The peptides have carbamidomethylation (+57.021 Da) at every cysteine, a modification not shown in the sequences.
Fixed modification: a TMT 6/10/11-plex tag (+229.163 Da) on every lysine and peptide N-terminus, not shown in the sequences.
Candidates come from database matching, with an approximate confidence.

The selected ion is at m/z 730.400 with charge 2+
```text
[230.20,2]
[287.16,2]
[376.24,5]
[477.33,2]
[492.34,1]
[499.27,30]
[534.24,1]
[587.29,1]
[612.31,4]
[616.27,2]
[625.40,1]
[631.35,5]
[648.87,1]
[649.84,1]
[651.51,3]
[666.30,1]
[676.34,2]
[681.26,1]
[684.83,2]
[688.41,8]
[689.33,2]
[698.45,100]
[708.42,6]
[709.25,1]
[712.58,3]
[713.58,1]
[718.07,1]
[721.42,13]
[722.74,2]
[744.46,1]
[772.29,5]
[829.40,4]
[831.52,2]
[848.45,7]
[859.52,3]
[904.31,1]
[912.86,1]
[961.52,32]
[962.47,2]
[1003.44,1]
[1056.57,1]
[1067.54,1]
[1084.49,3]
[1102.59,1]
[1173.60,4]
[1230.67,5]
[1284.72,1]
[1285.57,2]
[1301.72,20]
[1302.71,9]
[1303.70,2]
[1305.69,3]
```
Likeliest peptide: GPDICGPGTK
ID confidence: 0.99
Molecular formula: C57[13C]8H108N14[15N]2O19S
Calculated monoisotopic mass: 1458.7906 Da
Intensity explained: 39%
Bonds covered: 7 of 9
Protein: Calreticulin (Calr, P18418)
Residues: 133-142
Organism: Rattus norvegicus
Neutral mass: 1458.785 Da
Residues whose order the peaks leave open: P2-D3, P7-G8
Peak annotations: y1 (376.24); y2 (477.33); b3 (499.27); b4 (612.31); y4 (631.35); y5 (688.41); y5 M+1 (689.33); precursor-H2O++ (721.42); b5 (772.29); b6 (829.40); y6 (848.45); y7 (961.52); y7 M+1 (962.47); b9 (1084.49); y9 (1173.60)

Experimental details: Sampled organism(s): Rattus norvegicus. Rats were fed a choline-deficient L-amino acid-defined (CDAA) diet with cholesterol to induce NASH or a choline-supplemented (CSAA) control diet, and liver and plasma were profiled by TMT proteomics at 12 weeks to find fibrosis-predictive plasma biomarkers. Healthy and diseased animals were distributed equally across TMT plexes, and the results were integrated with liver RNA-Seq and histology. Sample details: strain: Han Wistar (RjHan:WI); time: 12 weeks on diet; diet: CDAA and CSAA animals mixed in one TMT plex. enzyme=trypsin. The peptide ions were fragmented by CID; the mass spectrometer was Orbitrap Fusion Lumos. Fragment m/z values are accurate only to about 0.5.